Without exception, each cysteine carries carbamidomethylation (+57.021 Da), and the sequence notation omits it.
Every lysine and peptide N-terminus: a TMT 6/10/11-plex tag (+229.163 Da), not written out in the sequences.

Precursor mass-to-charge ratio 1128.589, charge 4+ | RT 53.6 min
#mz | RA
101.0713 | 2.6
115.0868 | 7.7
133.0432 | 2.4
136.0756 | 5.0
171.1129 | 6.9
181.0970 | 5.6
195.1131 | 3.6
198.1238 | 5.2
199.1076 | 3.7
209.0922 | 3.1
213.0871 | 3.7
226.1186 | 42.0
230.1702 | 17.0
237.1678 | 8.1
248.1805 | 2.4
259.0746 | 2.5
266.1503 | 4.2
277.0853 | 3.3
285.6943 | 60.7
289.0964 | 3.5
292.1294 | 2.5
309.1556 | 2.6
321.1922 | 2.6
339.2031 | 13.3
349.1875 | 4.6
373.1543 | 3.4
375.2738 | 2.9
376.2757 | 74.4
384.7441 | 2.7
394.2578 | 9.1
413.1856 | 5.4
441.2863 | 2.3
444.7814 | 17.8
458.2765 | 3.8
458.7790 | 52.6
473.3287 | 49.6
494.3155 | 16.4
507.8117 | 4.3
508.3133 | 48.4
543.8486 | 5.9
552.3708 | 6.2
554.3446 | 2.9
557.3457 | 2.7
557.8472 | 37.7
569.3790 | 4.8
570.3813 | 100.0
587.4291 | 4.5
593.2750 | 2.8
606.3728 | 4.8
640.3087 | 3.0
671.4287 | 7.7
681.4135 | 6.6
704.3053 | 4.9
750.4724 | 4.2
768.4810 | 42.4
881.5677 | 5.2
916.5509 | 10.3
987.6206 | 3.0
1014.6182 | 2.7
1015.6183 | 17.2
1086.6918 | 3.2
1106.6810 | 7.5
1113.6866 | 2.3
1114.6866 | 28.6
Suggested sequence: KAEEVVPPAM[Oxidation]YQFSQYVCQQTGLEM[Oxidation]PQLPTPPK - high
Modifications: oxidation on M10 and oxidation on M25
Elemental formula: C194[13C]12H323N44[15N]3O59S3
Monoisotopic mass: 4510.3195 Da
Bonds covered: 13 of 32
Source protein: MICOS complex subunit MIC13 (Micos13, Q8R404)
Order not shown by the fragments: A2-E3, P8-M25, P26-Q27
Fragment assignments:
101.0713 Imm-Q
133.0432 Imm-C(cam)
136.0756 Imm-Y
171.1129 int GL
181.0970 int PT-H2O
195.1131 int PP
198.1238 int PQ-CO
199.1076 int PT
226.1186 int PQ
230.1702 cleaved tag
237.1678 y2++
259.0746 int EM[Oxidation]-H2O
266.1503 int PPA
277.0853 int EM[Oxidation]
285.6943 y3++
289.0964 int CQ
292.1294 int YQ
339.2031 int PQL
373.1543 int M[Oxidation]PQ
376.2757 y1
384.7441 y5++
394.2578 b3++
413.1856 int PPAM[Oxidation]
441.2863 y6++
458.7790 b4++
473.3287 y2
508.3133 b5++
552.3708 y3-H2O
557.8472 b6++
570.3813 y3
587.4291 b1
606.3728 b7++
671.4287 y4
681.4135 b9-H2O++
704.3053 int PPAM[Oxidation]YQ
750.4724 y5-H2O
768.4810 y5
881.5677 y6
916.5509 b4
987.6206 a5
1015.6183 b5
1086.6918 a6
1106.6810 y8
1114.6866 b6

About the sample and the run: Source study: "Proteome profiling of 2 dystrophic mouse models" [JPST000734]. The biological material was derived from Mus musculus. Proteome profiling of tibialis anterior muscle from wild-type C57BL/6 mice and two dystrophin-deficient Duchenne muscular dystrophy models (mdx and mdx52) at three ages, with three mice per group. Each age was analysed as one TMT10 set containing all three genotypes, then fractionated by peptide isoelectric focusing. The sample: strain: C57BL/6 background; material: tibialis anterior muscle; health: mixed: healthy and Duchenne muscular dystrophy models; multiplexed genotypes: wild type, mdx, mdx52 (3 mice each); fraction: IEF fraction 65. enzyme=trypsin. Fragmentation was carried out by HCD, with Q Exactive as the instrument.